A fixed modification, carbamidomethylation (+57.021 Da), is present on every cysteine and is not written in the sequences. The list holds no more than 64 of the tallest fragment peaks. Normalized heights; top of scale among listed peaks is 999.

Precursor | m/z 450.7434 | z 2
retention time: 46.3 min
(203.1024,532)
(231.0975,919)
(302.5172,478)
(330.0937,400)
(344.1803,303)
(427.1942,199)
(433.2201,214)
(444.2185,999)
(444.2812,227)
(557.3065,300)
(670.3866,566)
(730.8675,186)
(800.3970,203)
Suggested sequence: TELLPGDR
Estimated probability: 90%
PTMs: none | Formula: C38H65N11O14 | Calculated mass: 899.4712 Da | Share of listed intensity explained: 69% | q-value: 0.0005 | Source protein: Insulin-like growth factor-binding protein 7 (IGFBP7, Q16270) | Order taken from the database: T1-E2, P5-R8
Peaks accounted for: 444.2185 is y4, 557.3065 is y5, 670.3866 is y6, 231.0975 is b2, 344.1803 is b3, 427.1942 is y4-NH3, 203.1024 is a2

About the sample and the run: Organism(s): Homo sapiens. Recorded for this sample: method: label-free LC-MS/MS, Q Exactive HF-X. The peptides come from proteins digested with trypsin. The technique used to fragment the peptides was HCD.